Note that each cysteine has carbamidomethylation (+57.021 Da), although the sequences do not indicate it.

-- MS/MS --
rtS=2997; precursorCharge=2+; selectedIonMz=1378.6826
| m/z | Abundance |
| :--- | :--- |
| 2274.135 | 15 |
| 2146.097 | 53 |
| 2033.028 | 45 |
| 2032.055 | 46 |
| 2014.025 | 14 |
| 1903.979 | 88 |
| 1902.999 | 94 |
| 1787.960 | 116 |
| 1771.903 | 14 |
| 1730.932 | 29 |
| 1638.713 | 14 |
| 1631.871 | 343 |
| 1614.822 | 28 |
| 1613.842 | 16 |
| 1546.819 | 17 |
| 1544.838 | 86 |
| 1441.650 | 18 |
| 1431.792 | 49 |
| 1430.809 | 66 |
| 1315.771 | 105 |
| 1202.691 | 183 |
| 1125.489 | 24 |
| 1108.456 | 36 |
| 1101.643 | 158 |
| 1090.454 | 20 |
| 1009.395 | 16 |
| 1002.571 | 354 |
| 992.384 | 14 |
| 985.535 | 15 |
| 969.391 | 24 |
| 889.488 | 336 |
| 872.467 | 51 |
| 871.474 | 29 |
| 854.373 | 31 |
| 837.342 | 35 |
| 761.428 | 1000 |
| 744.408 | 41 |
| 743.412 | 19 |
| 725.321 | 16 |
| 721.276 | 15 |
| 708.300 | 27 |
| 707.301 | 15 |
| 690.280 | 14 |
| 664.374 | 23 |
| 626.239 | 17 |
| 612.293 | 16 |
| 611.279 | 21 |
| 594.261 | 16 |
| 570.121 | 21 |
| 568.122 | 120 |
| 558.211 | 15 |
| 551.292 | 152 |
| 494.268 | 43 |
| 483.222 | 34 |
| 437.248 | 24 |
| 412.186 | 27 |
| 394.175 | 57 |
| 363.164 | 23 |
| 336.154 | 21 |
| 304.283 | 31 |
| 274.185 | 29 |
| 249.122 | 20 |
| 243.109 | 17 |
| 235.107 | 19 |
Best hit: FTYAQNEDGVSNDLTVLQPLGGYVR - very high
Mass error: +1.9 ppm
Cleavages seen: 22 of 24
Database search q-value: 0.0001
Taxon: Toxoplasma gondii
Order taken from the database: F1-T2, V24-R25
Identified fragments:
m/z 274.185: y2
m/z 437.248: y3
m/z 494.268: y4
m/z 551.292: y5
m/z 664.374: y6
m/z 761.428: y7
m/z 889.488: y8
m/z 1002.571: y9
m/z 1101.643: y10
m/z 1202.691: y11
m/z 1315.771: y12
m/z 1430.809: y13
m/z 1544.838: y14
m/z 1631.871: y15
m/z 1730.932: y16
m/z 1787.960: y17
m/z 1902.999: y18
m/z 2032.055: y19
m/z 2146.097: y20
m/z 2274.135: y21
m/z 249.122: b2
m/z 412.186: b3
m/z 483.222: b4
m/z 611.279: b5
m/z 725.321: b6
m/z 854.373: b7
m/z 969.391: b8
m/z 1125.489: b10
m/z 744.408: y7-NH3
m/z 872.467: y8-NH3
m/z 985.535: y9-NH3
m/z 1613.842: y15-H2O
m/z 1614.822: y15-NH3
m/z 2014.025: y19-H2O
m/z 394.175: b3-H2O
m/z 594.261: b5-NH3
m/z 707.301: b6-H2O
m/z 708.300: b6-NH3
m/z 837.342: b7-NH3
m/z 1009.395: b9-NH3
m/z 1108.456: b10-NH3
m/z 1638.713: b15-NH3
m/z 235.107: internal-YA
m/z 243.109: internal-QN
m/z 336.154: internal-TYA
m/z 363.164: internal-YAQ

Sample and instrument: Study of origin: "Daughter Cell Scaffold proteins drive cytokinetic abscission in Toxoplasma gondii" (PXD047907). The sample originates from Toxoplasma gondii GT1. Sample details: material: tachyzoites. The protein sample was treated with trypsin for digestion. The data come from Q Exactive.